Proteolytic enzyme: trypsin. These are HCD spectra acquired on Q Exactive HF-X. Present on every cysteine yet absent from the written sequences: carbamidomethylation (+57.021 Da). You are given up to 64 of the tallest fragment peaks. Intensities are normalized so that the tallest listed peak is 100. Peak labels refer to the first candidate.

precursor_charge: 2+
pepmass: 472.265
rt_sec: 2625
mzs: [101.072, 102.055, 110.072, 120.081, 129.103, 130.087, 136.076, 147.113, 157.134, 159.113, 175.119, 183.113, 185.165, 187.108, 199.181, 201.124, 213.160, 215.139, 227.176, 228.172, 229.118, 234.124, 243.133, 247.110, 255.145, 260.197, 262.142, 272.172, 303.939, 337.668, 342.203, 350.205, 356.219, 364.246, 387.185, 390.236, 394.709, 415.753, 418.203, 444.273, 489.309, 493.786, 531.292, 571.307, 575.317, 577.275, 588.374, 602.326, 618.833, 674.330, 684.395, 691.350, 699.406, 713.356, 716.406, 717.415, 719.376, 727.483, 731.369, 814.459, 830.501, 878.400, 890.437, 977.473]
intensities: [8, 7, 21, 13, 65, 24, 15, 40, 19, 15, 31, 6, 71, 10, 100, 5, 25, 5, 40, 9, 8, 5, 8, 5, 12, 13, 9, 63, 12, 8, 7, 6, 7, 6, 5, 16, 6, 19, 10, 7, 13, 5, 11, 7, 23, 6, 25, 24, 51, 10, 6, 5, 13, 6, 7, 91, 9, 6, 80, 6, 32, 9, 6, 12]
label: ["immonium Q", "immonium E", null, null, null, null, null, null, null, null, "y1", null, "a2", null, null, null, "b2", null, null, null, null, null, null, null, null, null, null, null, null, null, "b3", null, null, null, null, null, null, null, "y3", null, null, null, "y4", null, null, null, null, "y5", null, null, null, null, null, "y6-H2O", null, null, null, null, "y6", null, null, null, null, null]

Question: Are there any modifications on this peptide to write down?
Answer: The answer is no.

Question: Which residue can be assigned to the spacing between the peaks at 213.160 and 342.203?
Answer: Peak-to-peak difference 129.043; matches glutamate (E), residue mass 129.043.

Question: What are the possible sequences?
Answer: LVEAIQDR
Estimated probability: 99%

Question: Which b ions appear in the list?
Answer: b2 and b3.

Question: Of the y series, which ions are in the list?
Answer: y1, y3, y4, y5 and y6.